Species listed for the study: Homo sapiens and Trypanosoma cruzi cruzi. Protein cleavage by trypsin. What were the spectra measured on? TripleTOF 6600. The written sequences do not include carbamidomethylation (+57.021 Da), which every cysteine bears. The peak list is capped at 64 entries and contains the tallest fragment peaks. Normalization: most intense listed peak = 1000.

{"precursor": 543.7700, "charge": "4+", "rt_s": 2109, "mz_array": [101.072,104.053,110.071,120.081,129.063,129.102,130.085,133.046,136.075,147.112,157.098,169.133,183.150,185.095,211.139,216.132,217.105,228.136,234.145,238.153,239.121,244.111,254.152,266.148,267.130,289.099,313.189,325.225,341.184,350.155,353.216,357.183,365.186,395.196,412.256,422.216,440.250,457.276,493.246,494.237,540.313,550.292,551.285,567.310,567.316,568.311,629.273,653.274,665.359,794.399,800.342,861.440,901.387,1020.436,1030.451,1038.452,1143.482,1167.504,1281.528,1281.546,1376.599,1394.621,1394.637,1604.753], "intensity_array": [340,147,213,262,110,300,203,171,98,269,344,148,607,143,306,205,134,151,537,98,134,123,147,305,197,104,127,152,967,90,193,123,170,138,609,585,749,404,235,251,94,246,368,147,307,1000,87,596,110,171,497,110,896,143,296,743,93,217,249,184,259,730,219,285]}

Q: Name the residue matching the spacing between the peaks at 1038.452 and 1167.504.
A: The match is glutamate (E): gap 129.052, residue mass 129.043.

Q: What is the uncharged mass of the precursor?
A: 2171.051 Da, obtained as 4 × (m/z − 1.00728).

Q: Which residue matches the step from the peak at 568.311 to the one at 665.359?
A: The peaks are 97.048 apart, matching proline (P) with residue mass 97.053.

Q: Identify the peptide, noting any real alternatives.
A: SPVGVQPILNEHTFCAGMSK
Probability correct: 0.98
Competing matches: none close

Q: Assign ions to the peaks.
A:
- 101.072: imm. Q
- 104.053: imm. M
- 110.071: imm. H
- 120.081: imm. F
- 129.102: y1-18
- 130.085: y1-17
- 147.112: y1
- 157.098: a2
- 185.095: b2
- 216.132: y2-18
- 228.136: int VQ
- 234.145: y2
- 254.152: int PVG
- 266.148: b3-18
- 289.099: int CAG
- 313.189: a4
- 341.184: b4
- 353.216: int PVGV
- 365.186: y3
- 412.256: a5
- 440.250: b5
- 493.246: y5
- 494.237: int LNEH
- 540.313: a6
- 550.292: b6-18
- 551.285: b6-17
- 567.316: int PILNE
- 568.311: b6
- 653.274: y6
- 665.359: b7
- 800.342: y7
- 901.387: y8
- 1020.436: y9-18
- 1038.452: y9
- 1167.504: y10
- 1281.528: y11
- 1376.599: y12-18
- 1394.621: y12
- 1604.753: y14

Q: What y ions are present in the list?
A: y1, y2, y3, y5, y6, y7, y8, y9, y10, y11, y12 and y14.

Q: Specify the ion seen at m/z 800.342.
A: Identity of m/z 800.342: y7 - the last 7 residues (FCAGMSK), charge 1+.